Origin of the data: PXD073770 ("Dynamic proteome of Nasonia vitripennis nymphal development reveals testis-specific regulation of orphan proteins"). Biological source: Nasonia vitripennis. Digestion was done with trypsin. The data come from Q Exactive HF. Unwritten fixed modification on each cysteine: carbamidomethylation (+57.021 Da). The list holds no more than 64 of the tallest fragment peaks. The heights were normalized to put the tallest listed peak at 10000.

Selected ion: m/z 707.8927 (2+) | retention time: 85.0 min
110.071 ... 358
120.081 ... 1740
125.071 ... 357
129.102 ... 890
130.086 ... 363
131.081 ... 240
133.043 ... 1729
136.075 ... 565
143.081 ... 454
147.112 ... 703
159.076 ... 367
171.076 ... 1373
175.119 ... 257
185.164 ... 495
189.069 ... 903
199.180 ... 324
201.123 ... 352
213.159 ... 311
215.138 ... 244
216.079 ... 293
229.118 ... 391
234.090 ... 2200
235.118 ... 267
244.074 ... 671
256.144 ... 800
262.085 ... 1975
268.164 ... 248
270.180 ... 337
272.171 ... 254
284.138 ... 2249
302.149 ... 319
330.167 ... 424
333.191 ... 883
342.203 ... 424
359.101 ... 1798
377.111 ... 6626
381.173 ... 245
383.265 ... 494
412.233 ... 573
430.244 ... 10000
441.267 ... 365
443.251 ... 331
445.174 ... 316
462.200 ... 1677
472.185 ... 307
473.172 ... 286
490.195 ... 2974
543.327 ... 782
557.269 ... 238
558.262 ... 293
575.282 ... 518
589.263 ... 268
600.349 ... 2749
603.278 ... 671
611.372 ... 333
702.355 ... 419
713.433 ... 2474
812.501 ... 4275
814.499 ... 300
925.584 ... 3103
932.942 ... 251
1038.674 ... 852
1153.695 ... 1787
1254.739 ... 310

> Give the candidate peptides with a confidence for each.
CTDLIVLGLPWK
Certainty: 0.99
Also possible: none in contention

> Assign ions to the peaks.
129.102 [y1-H2O], 130.086 [y1-NH3], 133.043 [a1], 147.112 [y1], 185.164 [internal-IV-CO], 201.123 [internal-DL-CO], 213.159 [internal-IV], 229.118 [internal-DL], 234.090 [a2], 244.074 [b2-H2O], 256.144 [internal-PW-CO], 262.085 [b2], 268.164 [internal-GLP], 270.180 [internal-VLG], 284.138 [internal-PW], 330.167 [internal-TDL], 333.191 [y2], 342.203 [internal-DLI], 359.101 [b3-H2O], 377.111 [b3], 383.265 [internal-IVLG], 412.233 [y3-H2O], 430.244 [y3], 441.267 [internal-DLIV], 443.251 [internal-TDLI], 462.200 [a4], 472.185 [b4-H2O], 490.195 [b4], 543.327 [y4], 575.282 [a5], 600.349 [y5], 603.278 [b5], 713.433 [y6], 812.501 [y7], 925.584 [y8], 1038.674 [y9], 1153.695 [y10], 1254.739 [y11]